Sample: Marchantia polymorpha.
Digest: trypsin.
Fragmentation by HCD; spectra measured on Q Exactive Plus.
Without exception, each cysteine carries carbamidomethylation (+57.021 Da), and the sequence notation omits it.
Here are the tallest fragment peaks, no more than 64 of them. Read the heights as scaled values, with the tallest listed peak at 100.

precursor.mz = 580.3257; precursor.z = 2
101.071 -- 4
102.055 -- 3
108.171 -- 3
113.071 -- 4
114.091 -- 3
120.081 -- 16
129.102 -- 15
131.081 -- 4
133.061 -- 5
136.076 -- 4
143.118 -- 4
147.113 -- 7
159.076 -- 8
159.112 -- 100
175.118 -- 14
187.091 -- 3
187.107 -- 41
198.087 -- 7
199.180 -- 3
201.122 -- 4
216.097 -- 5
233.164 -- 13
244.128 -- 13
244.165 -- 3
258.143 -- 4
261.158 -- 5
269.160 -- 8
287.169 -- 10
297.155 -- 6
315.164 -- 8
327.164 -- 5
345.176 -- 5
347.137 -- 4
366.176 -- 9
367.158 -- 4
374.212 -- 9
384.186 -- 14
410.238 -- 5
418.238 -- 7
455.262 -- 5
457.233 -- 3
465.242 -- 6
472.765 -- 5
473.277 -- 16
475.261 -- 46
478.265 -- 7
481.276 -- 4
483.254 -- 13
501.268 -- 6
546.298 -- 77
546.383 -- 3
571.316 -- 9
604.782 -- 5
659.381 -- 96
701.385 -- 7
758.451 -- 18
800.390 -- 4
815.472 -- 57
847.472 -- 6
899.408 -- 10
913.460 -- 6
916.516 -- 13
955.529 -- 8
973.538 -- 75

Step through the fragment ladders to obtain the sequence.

The precursor ion at m/z 580.3257 carries charge 2+, so its neutral mass is 1158.637 Da.

We read the y series from the C-terminus, starting from water plus a proton (19.018):
y1 175.118: +156.100 = R
y(n) 418.238: +243.120 = a gap that could be D + K, or G + W, or R + S
y(n) 475.261: +57.023 = G
y(n) 546.298: +71.037 = A
y(n) 659.381: +113.083 = L/I
y(n) 758.451: +99.070 = V
y(n) 815.472: +57.021 = G
y(n) 916.516: +101.044 = T
y(n) 973.538: +57.022 = G
MH+ - last y ion: 186.11 = a gap that could be S + V

b fragments, read from the N-terminus, starting with one proton (1.007):
b2 187.107: +186.100 = a gap that could be S + V
b3 244.128: +57.021 = G
b4 345.176: +101.048 = T
b(n) 501.268: +156.092 = a gap that could be R, or G + V

Together the steps give <186.100>GTGVLAG<243.120>R, with each open stretch written as its mass. Any L could be I.

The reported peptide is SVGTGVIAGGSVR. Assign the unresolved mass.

SV weighs 186.100, for the gap of 186.100.
GSV weighs 243.122, for the gap of 243.120.
Calculated mass 1158.636 Da; observed 1158.637 Da.

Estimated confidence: secure, 99%
Ion assignments:
mz,ion
131.08,int GT-28
159.08,int GT
159.11,a2
175.12,y1
187.11,b2
198.09,int GTG-18
216.10,int GTG
244.13,b3
258.14,int VGT
315.16,int VGTG
327.16,b4-18
345.18,b4
384.19,b5-18
418.24,y4
475.26,y5
478.27,y11-18^2+
483.25,b6-18
501.27,b6
546.30,y6
571.32,precursor-18^2+
659.38,y7
758.45,y8
815.47,y9
916.52,y10
955.53,y11-18
973.54,y11